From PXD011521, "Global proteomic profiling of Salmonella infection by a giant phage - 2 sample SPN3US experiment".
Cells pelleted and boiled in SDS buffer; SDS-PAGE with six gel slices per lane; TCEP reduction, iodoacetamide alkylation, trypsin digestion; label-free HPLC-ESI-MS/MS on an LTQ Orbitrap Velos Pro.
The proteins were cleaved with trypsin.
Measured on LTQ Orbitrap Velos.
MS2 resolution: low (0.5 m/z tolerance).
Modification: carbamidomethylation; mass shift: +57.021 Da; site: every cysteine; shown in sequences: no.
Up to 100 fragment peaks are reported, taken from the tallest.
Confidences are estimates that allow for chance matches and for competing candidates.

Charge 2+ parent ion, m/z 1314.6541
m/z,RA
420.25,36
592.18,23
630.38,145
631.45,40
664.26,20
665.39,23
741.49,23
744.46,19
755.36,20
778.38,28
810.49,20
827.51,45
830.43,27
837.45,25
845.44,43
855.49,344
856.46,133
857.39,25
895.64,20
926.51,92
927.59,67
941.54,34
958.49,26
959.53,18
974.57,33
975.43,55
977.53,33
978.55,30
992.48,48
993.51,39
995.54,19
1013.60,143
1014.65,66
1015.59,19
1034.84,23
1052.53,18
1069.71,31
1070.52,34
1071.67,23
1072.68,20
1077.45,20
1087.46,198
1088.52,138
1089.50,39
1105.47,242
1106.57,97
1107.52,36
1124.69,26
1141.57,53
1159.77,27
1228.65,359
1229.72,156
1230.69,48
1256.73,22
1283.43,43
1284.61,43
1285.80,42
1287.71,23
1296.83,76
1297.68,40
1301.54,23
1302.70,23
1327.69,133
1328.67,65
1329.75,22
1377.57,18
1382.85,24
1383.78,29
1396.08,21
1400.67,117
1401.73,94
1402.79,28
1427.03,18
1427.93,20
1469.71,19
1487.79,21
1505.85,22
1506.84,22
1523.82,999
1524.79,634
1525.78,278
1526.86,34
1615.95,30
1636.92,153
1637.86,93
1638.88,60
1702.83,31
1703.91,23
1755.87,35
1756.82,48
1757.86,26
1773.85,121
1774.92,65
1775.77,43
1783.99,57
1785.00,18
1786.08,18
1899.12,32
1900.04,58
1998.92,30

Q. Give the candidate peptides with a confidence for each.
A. YFQGSFDFLPVVSQSAPQPILCK, secure

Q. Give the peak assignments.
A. 420.25 y3 | 630.38 y5 | 855.49 y7 | 926.51 y8 | 1013.60 y9 | 1141.57 y10 | 1228.65 y11 | 1327.69 y12 | 1523.82 y14 | 1636.92 y15 | 1783.99 y16 | 1899.12 y17 | 1159.77 y21(2+) | 845.44 b7 | 992.48 b8 | 1105.47 b9 | 1301.54 b11 | 1400.67 b12 | 1487.79 b13 | 1702.83 b15 | 1773.85 b16 | 1998.92 b18 | 741.49 y6-17 | 837.45 y7-18 | 995.54 y9-18 | 1505.85 y14-18 | 975.43 b8-17 | 1087.46 b9-18 | 1469.71 b13-18 | 1755.87 b16-18 | 1756.82 b16-17 | 631.45 y5 iso1 | 856.46 y7 iso1 | 927.59 y8 iso1 | 1014.65 y9 iso1 | 1106.57 b9 iso1 | 1229.72 y11 iso1 | 1302.70 b11 iso1 | 1328.67 y12 iso1 | 1401.73 b12 iso1 | 1524.79 y14 iso1 | 1637.86 y15 iso1 | 1703.91 b15 iso1 | 1757.86 b16-17 iso1 | 1774.92 b16 iso1 | 1785.00 y16 iso1

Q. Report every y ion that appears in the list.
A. y3, y5, y7, y8, y9, y10, y11, y12, y14, y15, y16, y17 and y21.